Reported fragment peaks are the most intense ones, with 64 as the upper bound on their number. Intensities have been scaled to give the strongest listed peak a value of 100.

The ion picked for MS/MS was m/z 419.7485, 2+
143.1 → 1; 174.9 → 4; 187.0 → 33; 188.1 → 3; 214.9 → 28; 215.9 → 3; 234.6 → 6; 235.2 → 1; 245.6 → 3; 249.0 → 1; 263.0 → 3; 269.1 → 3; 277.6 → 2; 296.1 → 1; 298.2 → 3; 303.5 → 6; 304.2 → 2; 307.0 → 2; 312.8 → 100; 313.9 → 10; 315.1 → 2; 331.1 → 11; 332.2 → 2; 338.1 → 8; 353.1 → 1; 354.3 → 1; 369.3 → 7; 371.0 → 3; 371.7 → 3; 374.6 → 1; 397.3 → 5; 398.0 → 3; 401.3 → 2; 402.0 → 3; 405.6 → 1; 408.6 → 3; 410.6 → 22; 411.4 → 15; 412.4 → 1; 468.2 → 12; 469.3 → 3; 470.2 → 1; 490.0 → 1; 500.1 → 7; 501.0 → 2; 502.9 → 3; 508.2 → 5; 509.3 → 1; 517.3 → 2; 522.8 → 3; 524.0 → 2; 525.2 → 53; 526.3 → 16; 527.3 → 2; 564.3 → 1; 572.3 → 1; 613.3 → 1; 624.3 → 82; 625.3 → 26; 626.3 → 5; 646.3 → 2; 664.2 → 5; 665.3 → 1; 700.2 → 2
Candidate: TLVGHGVR 99%
Mods: none
Formula: C36H63N13O10
Monoisotopic mass: 837.4821 Da
Precursor mass error: +0.4 ppm
Explained intensity: 74%
Bond coverage: 5 of 7
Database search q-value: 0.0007
Observed mass: 837.482 Da
Assigned peaks:
y6 2+	312.8
y6	624.3
y5	525.2
a2	187.0
b2	214.9
y6 iso1	625.3
precursor-H2O 2+	410.6
y5 iso1	526.3
y4	468.2
y3	331.1
y4 2+	234.6
b7	664.2
y1	174.9
y4 iso1	469.3
b4	371.0
b7-H2O	646.3
b7 iso1	665.3

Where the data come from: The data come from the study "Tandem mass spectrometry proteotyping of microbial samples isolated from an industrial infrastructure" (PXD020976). Proteins were proteolysed with trypsin. Mass spectrometer: LTQ Orbitrap. Fragment m/z values are accurate only to about 0.5.